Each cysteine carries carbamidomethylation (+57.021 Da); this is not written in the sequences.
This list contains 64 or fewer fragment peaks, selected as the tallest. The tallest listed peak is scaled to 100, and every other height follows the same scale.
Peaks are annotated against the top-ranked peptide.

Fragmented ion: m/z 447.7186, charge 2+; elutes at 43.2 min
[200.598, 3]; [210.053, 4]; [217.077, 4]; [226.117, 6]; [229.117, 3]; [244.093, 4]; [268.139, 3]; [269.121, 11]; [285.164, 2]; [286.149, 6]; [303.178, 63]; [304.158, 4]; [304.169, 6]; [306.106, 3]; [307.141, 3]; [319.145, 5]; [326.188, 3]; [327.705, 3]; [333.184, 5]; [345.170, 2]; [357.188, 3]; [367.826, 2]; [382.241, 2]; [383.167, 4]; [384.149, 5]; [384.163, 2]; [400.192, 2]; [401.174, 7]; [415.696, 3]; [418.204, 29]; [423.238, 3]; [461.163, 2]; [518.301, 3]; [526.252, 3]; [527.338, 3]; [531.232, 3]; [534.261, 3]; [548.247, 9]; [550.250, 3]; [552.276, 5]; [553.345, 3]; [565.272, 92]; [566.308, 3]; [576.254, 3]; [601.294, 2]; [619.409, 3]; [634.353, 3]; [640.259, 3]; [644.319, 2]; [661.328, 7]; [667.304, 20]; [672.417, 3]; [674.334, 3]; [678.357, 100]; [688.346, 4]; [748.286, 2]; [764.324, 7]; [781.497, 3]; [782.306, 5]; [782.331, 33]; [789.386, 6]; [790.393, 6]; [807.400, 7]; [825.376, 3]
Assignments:
y2 +QR	303.178
y3 +D	418.204
y4 +F	565.272
y5 +L	678.357
y6 +E	807.400
y2-H2O	285.164
y2-NH3	286.149
y3-H2O	400.192
y3-NH3	401.174
y4-NH3	548.247
y5-NH3	661.328
y6-H2O	789.386
internal DQ	244.093
y6-H2O 13C	790.393
Sequences that fit: {"SELFDQR": "99%"}
Mods: none
Theoretical neutral mass: 893.4243 Da
Error: -1.8 ppm
Share of listed intensity explained: 60%
Cleavages seen: 5 of 6
From protein: Heme A synthase-mitochondrial ferredoxin fusion protein (etp1, Q10361)
Protein positions: 351-357
Protein's organism: Schizosaccharomyces pombe
Order taken from the database: Q6-R7

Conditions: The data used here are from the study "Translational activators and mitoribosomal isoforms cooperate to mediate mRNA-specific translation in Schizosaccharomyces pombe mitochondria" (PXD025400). Organism of origin: Schizosaccharomyces pombe 927. Sample details: material: mitochondria; extract: anti-cMyc immunoprecipitate. Proteolysis: trypsin. Analysis was carried out on timsTOF Pro.